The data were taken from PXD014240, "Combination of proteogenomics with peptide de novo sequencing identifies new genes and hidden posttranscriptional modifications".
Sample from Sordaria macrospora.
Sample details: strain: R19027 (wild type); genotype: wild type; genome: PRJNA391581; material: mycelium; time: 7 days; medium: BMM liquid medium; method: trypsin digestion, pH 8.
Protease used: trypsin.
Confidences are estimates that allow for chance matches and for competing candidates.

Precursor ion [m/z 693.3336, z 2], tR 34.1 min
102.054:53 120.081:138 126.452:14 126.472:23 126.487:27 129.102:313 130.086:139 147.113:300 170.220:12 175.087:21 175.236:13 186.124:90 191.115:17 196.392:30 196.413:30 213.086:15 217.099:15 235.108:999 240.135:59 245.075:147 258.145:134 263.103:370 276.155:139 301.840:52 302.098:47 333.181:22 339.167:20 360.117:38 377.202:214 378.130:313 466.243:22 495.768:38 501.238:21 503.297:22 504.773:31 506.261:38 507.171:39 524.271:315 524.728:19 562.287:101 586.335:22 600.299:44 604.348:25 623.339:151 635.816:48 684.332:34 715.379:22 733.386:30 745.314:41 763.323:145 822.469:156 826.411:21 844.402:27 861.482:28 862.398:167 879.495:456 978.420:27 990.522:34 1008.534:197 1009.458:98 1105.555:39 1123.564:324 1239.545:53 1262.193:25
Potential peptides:
* DFDEGKAVFTEK [0.99]
Elemental formula: C62H92N14O22; Theoretical neutral mass: 1384.6511 Da; Error: +1.1 ppm; Intensity explained: 90%; Bonds covered: 10 of 11; Organism: Sordaria macrospora
Assigned peaks: y1 147.113 | y2 276.155 | y3 377.202 | y4 524.271 | y5 623.339 | y7 822.469 | y8 879.495 | y9 1008.534 | y9²⁺ 504.773 | y10 1123.564 | y10²⁺ 562.287 | y11²⁺ 635.816 | b2 263.103 | b3 378.130 | b4 507.171 | b7 763.323 | b8 862.398 | b9 1009.458 | b11 1239.545 | y1-H2O 129.102 | y1-NH3 130.086 | y2-H2O 258.145 | y4-H2O 506.261 | y8-H2O 861.482 | y9-H2O 990.522 | y9-H2O²⁺ 495.768 | y10-H2O 1105.555 | b3-H2O 360.117 | b7-H2O 745.314 | a2 235.108 | prec-H2O²⁺ 684.332 | internal-GK 186.124 | internal-DE 245.075 | internal-DEG 302.098 | imm(E) 102.054 | imm(F) 120.081